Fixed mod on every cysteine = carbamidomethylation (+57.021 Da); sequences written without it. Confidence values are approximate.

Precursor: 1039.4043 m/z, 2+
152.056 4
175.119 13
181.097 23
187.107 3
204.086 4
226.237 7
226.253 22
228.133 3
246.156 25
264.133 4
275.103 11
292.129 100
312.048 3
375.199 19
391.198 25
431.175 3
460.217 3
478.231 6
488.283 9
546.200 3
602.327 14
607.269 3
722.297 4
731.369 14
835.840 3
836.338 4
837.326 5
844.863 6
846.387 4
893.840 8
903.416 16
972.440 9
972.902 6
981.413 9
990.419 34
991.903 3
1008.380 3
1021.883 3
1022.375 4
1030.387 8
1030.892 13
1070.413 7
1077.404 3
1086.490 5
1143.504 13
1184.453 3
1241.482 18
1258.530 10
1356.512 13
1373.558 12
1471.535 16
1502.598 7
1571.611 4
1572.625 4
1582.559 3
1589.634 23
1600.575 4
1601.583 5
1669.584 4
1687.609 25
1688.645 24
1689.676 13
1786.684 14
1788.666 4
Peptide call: YQVSEDDGNS[Phospho]GDENLEAR
Probability: 0.99
Mods: phosphorylation on S10
Theoretical neutral mass: 2076.7910 Da
Mass error: +1.5 ppm
Cleavages seen: 15 of 17
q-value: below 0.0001
Order not fixed by the main ion series: Y1-Q2, G11-D12
Identified fragments:
- b2, 292.13
- p-H3PO4(2+), 990.42
- y2, 246.16
- y15, 1687.61
- b3, 391.20
- y15-H3PO4, 1589.63
- y3, 375.20
- y11, 1241.48
- y8, 903.42
- y13, 1471.54
- y6, 731.37
- y5, 602.33
- y16, 1786.68
- p-NH3(2+), 1030.89
- y11-H3PO4, 1143.50
- y1, 175.12
- y12, 1356.51
- y13-H3PO4, 1373.56
- b2-NH3, 275.10
- y12-H3PO4, 1258.53
- y9-H3PO4, 972.44
- y4, 488.28
- y16(2+), 893.84
- y14-H3PO4, 1502.60
- y9, 1070.41
- b4, 478.23
- y10-H3PO4, 1086.49
- b7, 837.33
- y14 13C, 1601.58
- b6, 722.30
- y14, 1600.58
- a2, 264.13
- b5, 607.27
- b10-H3PO4, 1077.40
- b4-H2O, 460.22
- y14-H2O, 1582.56
- int. VS, 187.11
- int. VSED, 431.18
- int. QV, 228.13
- y10, 1184.45

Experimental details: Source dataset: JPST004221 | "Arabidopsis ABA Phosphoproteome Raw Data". Taxon: Arabidopsis thaliana. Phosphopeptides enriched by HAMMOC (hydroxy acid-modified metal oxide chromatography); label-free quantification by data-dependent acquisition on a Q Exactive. Sample conditions: strain: Col-0; genotype: wild type; material: shoot; treatment: abscisic acid (ABA); dose: 50 µM; time: 90 min; extract: phosphopeptide enrichment (HAMMOC). Enzymatic digestion was performed using trypsin. Setup: Q Exactive, HCD.